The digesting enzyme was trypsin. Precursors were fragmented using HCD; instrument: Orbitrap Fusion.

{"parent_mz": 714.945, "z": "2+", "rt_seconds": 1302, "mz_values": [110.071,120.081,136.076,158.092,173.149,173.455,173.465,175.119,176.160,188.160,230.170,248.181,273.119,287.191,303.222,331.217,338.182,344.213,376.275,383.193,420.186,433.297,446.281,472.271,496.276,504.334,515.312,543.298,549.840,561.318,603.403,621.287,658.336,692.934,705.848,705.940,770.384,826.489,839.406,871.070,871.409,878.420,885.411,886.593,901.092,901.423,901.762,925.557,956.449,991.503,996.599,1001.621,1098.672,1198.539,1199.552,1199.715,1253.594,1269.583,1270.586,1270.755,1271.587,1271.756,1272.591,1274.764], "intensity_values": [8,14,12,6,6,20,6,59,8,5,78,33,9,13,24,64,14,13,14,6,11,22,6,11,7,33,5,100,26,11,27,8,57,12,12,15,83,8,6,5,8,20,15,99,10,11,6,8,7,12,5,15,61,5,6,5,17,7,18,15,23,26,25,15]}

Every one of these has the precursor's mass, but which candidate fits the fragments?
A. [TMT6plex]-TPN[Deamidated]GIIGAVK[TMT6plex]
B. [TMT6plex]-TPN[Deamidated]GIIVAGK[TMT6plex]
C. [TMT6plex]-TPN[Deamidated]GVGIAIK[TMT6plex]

B, sequence [TMT6plex]-TPN[Deamidated]GIIVAGK[TMT6plex]. In terms of matched b and y ions, the counts are 9 for A, 13 for B and 7 for C.

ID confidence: 99%
Ions assigned: 376.275 (y1) | 433.297 (y2) | 504.334 (y3) | 603.403 (y4) | 886.593 (y7) | 1001.621 (y8) | 1098.672 (y9) | 549.840 (y9^2+) | 331.217 (b1) | 543.298 (b3) | 826.489 (b6) | 925.557 (b7) | 996.599 (b8) | 303.222 (a1) | 705.940 (p-H2O^2+) | 383.193 (internal-PN[Deamidated]GI) | 496.276 (internal-PN[Deamidated]GII) | 230.170 (tag ion)